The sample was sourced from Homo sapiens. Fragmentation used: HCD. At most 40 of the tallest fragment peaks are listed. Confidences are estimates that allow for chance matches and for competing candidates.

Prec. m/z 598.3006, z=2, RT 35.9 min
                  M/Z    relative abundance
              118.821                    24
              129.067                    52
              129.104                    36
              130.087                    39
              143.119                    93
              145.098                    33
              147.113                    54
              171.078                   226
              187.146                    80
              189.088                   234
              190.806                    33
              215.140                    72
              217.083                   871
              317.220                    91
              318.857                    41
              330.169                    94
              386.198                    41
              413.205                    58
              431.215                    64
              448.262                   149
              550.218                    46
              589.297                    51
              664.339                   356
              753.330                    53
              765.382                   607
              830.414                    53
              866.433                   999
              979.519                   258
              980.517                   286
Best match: TDITTSEMGLK (0.99)
Modifications: none
Formula: C49H86N12O20S
Mass error: +5.4 ppm
Species: Homo sapiens
Precursor neutral mass: 1194.587 Da
Residues whose order the peaks leave open: T1-D2, S6-E7, G9-L10
Matched peaks: 129.104 (y1-H2O), 130.087 (y1-NH3), 147.113 (y1), 187.146 (int IT-CO), 189.088 (a2), 215.140 (int IT), 217.083 (b2), 317.220 (y3), 330.169 (b3), 413.205 (b4-H2O), 431.215 (b4), 448.262 (y4), 589.297 (prec-H2O++), 664.339 (y6), 765.382 (y7), 866.433 (y8), 979.519 (y9), 980.517 (y9 M+1)